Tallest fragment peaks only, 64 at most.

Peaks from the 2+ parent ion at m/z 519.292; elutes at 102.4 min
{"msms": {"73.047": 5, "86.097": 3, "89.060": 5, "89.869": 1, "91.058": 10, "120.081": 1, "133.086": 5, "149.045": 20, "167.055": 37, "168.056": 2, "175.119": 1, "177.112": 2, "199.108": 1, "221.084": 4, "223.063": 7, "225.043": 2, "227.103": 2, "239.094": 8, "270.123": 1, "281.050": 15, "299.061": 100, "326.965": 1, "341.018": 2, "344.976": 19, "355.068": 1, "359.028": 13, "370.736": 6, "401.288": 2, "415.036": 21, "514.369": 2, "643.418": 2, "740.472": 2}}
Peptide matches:
* [Gln->pyro-Glu]-QWPELLLR | good, 90%
Formula: C50H76N12O12; Cleavages seen: 5 of 7; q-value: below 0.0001; Residues the ladder does not order: Q1-W2
Annotation:
y6++ 370.736
immonium L/I 86.097
y4 514.369
y5 643.418
y6 740.472
y3 401.288
y1 175.119
a2 270.123

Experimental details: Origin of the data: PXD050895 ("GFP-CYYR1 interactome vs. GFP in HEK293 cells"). This sample is of Homo sapiens origin. Proteolysis: trypsin. The instrument was Q Exactive HF-X, and the fragmentation method was HCD.